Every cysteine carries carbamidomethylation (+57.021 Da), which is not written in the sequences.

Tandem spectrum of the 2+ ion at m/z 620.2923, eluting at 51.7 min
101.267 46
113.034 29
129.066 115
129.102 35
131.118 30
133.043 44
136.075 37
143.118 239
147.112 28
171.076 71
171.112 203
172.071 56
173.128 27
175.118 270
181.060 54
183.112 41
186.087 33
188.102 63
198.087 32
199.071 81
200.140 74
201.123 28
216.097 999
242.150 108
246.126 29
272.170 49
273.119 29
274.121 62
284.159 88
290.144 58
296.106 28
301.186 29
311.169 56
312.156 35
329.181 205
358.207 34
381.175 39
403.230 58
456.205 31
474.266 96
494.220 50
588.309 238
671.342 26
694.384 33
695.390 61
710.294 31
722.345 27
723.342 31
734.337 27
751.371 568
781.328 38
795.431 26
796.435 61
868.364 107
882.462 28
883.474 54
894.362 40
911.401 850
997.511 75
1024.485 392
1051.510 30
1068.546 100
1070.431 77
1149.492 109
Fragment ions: y1 +R (175.118), y2 +D (290.144), y3 +L (403.230), y4 +A (474.266), y5 +N (588.309), y6 +Y (751.371), y7 +C (911.401), y7²⁺ (456.205), y8 +I (1024.485), b2 +TN (216.097), b3 +I (329.181), y2-NH3 (273.119), b2-H2O (198.087), b2-NH3 (199.071), b3-H2O (311.169), b3-NH3 (312.156), a2 (188.102), a3 (301.186), int. NA (186.087), int. IC-CO (246.126), int. IC (274.121), immonium C(cam) (133.043), immonium Y (136.075)
Candidate: TNICYNALDR [0.99]
Mods: only the fixed ones; Precursor error: -1.1 ppm; Cleavages seen: 8 of 9; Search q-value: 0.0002; Observed mass: 1238.570 Da; Order not shown by the fragments: T1-N2
Probably co-isolated: AVAMSATDGMMR, charge 2, m/z 620.77; its peaks: b2 (171.112), b3 (242.150), y4 (494.220), y6 (710.294), y7 (781.328), y8 (868.364)

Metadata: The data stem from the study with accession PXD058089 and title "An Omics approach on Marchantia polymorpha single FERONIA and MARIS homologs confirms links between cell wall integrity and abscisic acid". Derived from Marchantia polymorpha. Cleaved with trypsin. Fragmentation: HCD; instrument: Q Exactive Plus.